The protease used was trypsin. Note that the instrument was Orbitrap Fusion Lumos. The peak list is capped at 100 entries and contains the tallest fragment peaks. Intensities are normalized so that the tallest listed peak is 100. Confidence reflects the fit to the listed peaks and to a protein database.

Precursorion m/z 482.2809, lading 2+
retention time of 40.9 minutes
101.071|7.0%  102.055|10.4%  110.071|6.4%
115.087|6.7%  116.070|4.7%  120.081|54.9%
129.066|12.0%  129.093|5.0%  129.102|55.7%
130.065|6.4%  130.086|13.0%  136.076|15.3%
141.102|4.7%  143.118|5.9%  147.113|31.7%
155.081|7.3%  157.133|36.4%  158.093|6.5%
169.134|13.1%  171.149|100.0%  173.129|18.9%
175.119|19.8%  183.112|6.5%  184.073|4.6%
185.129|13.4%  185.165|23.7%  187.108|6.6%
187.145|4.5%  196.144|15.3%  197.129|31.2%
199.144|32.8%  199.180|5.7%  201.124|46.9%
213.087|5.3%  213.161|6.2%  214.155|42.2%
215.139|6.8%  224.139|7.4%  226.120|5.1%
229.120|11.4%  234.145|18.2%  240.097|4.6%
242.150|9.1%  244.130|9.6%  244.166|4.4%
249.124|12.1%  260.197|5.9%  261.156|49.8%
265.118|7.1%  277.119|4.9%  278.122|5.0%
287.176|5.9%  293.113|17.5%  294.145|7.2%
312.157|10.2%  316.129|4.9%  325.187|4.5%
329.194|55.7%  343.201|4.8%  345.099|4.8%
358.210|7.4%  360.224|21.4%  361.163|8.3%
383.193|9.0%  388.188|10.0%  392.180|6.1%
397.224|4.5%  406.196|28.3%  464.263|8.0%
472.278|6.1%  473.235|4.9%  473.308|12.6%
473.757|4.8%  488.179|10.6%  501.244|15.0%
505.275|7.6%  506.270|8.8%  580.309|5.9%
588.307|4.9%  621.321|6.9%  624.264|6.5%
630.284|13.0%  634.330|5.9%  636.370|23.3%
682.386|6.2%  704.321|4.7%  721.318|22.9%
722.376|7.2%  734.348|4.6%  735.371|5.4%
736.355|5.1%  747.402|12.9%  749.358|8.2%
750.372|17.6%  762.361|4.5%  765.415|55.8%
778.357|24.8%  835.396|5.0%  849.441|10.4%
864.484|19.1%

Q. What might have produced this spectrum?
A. VVEYLVNK - very high

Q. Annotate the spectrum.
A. 147.113 is y1 +K | 261.156 is y2 +N | 360.224 is y3 +V | 473.308 is y4 +L | 636.370 is y5 +Y | 765.415 is y6 +E | 864.484 is y7 +V | 199.144 is b2 +VV | 129.102 is y1-18 | 130.086 is y1-17 | 244.130 is y2-17 | 343.201 is y3-17 | 747.402 is y6-18 | 473.235 is b4-18 | 171.149 is a2 | 388.188 is internal-EYL-18 | 392.180 is internal-VEY | 406.196 is internal-EYL | 102.055 is imm. E | 136.076 is imm. Y